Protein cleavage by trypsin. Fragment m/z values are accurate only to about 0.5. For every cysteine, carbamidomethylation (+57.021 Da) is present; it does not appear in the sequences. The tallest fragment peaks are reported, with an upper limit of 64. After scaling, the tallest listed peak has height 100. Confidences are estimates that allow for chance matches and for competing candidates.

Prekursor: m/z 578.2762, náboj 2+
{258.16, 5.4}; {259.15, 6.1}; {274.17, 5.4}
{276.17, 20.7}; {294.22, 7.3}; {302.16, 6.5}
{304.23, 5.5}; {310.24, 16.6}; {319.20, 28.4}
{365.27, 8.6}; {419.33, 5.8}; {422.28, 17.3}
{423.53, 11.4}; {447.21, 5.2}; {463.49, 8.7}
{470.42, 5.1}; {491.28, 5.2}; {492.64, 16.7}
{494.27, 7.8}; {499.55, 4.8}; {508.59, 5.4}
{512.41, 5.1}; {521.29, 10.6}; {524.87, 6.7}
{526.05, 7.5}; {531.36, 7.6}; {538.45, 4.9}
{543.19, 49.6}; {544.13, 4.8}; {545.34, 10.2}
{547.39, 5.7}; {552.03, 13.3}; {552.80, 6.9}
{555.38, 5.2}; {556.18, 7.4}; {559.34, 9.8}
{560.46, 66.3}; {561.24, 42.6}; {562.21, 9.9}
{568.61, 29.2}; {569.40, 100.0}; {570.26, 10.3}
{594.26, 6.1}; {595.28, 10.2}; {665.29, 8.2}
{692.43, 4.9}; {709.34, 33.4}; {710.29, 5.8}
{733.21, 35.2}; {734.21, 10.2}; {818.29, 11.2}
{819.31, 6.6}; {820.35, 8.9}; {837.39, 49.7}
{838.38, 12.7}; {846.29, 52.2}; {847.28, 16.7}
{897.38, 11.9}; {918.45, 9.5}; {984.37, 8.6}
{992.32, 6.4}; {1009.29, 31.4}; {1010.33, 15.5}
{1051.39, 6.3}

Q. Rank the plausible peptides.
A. NGFQNTEAFK - almost certain, 99%

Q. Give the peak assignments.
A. 294.22 is y2, 365.27 is y3, 494.27 is y4, 595.28 is y5, 709.34 is y6, 837.39 is y7, 984.37 is y8, 492.64 is y8^2, 521.29 is y9^2, 319.20 is b3, 447.21 is b4, 1009.29 is b9, 276.17 is y2-H2O, 820.35 is y7-NH3, 302.16 is b3-NH3, 543.19 is b5-H2O, 992.32 is b9-NH3, 569.40 is precursor-H2O^2, 710.29 is y6 iso1, 838.38 is y7 iso1, 1010.33 is b9 iso1

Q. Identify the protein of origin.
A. Metabotropic glutamate receptor 3 (CGI_10001665, K1RWX7), residues 1068 to 1077; number of other genes with the same peptide: 1.

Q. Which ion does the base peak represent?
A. At m/z 569.40 the ion is precursor-H2O^2, which denotes the whole peptide after loss of water.